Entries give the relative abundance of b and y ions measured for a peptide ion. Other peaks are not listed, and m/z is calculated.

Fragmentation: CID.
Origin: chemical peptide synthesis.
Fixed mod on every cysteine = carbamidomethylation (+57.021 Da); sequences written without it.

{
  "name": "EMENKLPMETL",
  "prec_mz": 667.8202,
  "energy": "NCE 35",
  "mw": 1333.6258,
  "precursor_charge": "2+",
  "peakList": {"233.150": [11, "y2"],"261.090": [2, "b2"],"362.192": [4, "y3"],"373.181": [1, "b6^2"],"390.133": [1, "b3"],"416.236": [1, "y7^2"],"421.707": [1, "b7^2"],"473.257": [1, "y8^2"],"487.228": [1, "b8^2"],"493.233": [2, "y4"],"504.176": [2, "b4"],"537.779": [2, "y9^2"],"551.749": [3, "b9^2"],"590.285": [100, "y5"],"602.273": [30, "b10^2"],"632.271": [15, "b5"],"703.370": [20, "y6"],"745.355": [48, "b6"],"831.464": [5, "y7"],"842.408": [2, "b7"],"945.507": [7, "y8"],"973.448": [6, "b8"],"1074.550": [7, "y9"],"1102.491": [15, "b9"],"1203.538": [1, "b10"],"1205.590": [1, "y10"]}
}

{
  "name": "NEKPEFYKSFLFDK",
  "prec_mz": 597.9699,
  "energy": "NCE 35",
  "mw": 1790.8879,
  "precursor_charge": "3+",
  "peakList": {"186.598": [1, "b3^2"],"205.108": [1, "y3^2"],"235.124": [1, "b4^2"],"244.093": [5, "b2"],"262.140": [4, "y2"],"335.184": [1, "y5^2"],"372.188": [2, "b3"],"373.179": [1, "b6^2"],"378.700": [1, "y6^2"],"409.208": [6, "y3"],"442.747": [7, "y7^2"],"454.711": [1, "b7^2"],"469.241": [1, "b4"],"518.759": [2, "b8^2"],"522.292": [7, "y4"],"524.279": [6, "y8^2"],"562.275": [4, "b9^2"],"597.813": [1, "y9^2"],"598.283": [1, "b5"],"635.809": [1, "b10^2"],"662.335": [3, "y10^2"],"669.361": [10, "y5"],"692.351": [3, "b11^2"],"710.861": [100, "y11^2"],"745.352": [7, "b6"],"756.393": [42, "y6"],"765.885": [11, "b12^2"],"774.909": [48, "y12^2"],"823.398": [21, "b13^2"],"839.430": [12, "y13^2"],"884.488": [12, "y7"],"908.415": [11, "b7"],"1036.510": [2, "b8"],"1047.551": [3, "y8"],"1123.542": [1, "b9"],"1194.619": [2, "y9"],"1270.610": [1, "b10"],"1323.662": [1, "y10"],"1383.694": [1, "b11"],"1420.715": [1, "y11"]}
}

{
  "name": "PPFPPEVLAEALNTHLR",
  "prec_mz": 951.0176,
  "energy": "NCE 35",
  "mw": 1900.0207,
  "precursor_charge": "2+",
  "peakList": {"288.203": [1, "y2"],"342.181": [7, "b3"],"425.262": [2, "y3"],"439.234": [4, "b4"],"477.262": [1, "y8^2"],"526.310": [4, "y4"],"536.287": [3, "b5"],"569.322": [1, "y10^2"],"640.353": [6, "y5"],"665.329": [4, "b6"],"683.378": [2, "y12^2"],"753.437": [6, "y6"],"764.398": [7, "b7"],"780.431": [100, "y14^2"],"807.420": [13, "b15^2"],"824.474": [16, "y7"],"853.965": [10, "y15^2"],"863.962": [4, "b16^2"],"902.491": [8, "y16^2"],"953.516": [2, "y8"],"1024.553": [14, "y9"],"1077.562": [4, "b10"],"1137.637": [15, "y10"],"1148.599": [3, "b11"],"1236.706": [8, "y11"],"1261.683": [2, "b12"],"1365.749": [1, "y12"],"1375.726": [1, "b13"],"1462.801": [13, "y13"],"1476.773": [2, "b14"],"1559.854": [25, "y14"],"1613.832": [1, "b15"],"1706.922": [3, "y15"],"1726.916": [2, "b16"],"1803.975": [1, "y16"]}
}

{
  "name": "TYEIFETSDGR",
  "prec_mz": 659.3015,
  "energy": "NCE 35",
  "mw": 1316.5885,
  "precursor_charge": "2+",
  "peakList": {"232.140": [10, "y2"],"265.118": [22, "b2"],"347.167": [10, "y3"],"394.161": [40, "b3"],"406.183": [3, "y7^2"],"434.199": [23, "y4"],"462.725": [1, "y8^2"],"507.245": [33, "b4"],"527.246": [6, "y9^2"],"535.247": [35, "y5"],"608.778": [2, "y10^2"],"654.313": [1, "b5"],"664.290": [4, "y6"],"783.356": [14, "b6"],"811.358": [100, "y7"],"884.404": [12, "b7"],"924.442": [40, "y8"],"971.436": [6, "b8"],"1053.485": [49, "y9"],"1086.463": [5, "b9"],"1143.484": [1, "b10"],"1216.548": [1, "y10"]}
}